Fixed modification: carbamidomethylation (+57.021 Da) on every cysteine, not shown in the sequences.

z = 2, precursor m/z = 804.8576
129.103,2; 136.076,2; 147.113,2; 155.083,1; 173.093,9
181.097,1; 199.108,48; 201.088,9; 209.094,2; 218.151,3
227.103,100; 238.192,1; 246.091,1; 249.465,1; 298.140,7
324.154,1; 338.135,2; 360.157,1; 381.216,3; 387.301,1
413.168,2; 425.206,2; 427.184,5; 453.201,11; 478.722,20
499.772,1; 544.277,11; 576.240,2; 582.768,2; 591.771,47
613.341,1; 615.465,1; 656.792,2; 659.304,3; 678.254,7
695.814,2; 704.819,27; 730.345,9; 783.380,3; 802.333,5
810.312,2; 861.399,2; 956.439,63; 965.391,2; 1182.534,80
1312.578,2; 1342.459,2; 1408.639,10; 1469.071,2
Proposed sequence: AEPEPEPEADYYAK
Match probability: 99%
Calculated mass: 1607.6991 Da | From protein: Transforming growth factor beta-1 proprotein (TGFB1, P01137) | Protein positions: 93-106 | Taxon: Homo sapiens | Precursor neutral mass: 1607.701 Da | Residues the ladder does not order: A1-E2, P5-E6, P7-E8
Fragment assignments:
  129.103 y1-H2O+
  136.076 immonium Y
  147.113 y1+
  173.093 a2+
  199.108 internal EP-CO
  201.088 b2+
  209.094 internal EP-H2O
  218.151 y2+
  227.103 internal EP
  298.140 b3+
  324.154 internal PEP
  381.216 y3+
  413.168 internal PEAD
  427.184 b4+
  453.201 internal EPEP
  478.722 y8++
  544.277 y4+
  582.768 y10-H2O++
  591.771 y10++
  659.304 y5+
  695.814 y12-H2O++
  704.819 y12++
  730.345 y6+
  956.439 y8+
  1182.534 y10+
  1408.639 y12+

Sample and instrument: The sample was sourced from Homo sapiens. Tandem mass spectra were obtained by HCD.